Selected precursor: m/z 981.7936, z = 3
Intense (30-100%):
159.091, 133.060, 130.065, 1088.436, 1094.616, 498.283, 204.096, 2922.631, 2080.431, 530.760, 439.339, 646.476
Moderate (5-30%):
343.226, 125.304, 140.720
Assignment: VSVKNPELQVEGGEPQEVEENFDWAN [about even]
Precursor neutral mass: 2942.359 Da
Fragment annotation: 133.060 = y1 | 159.091 = W immonium | 204.096 = y2 | 498.283 = b9^2 | 1094.616 = b10

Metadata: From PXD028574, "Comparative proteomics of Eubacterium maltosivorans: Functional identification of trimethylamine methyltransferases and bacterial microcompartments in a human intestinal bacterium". The biological source of the sample is Eubacterium maltosivorans. Eubacterium maltosivorans, a human gut bacterium, was grown on different quaternary amines (carnitine, choline, betaine) and a further condition to identify proteins such as trimethylamine methyltransferases and bacterial microcompartment proteins involved in their degradation. Each condition was done in two biological replicates and analysed by shotgun proteomics. The sample: material: cells; medium: basal medium with 2.5 g/L peptone and 2.5 g/L yeast extract; time: late exponential phase. Digestion of the proteins employed trypsin. For these measurements the instrument was Orbitrap Exploris 480 and fragmentation was done by HCD.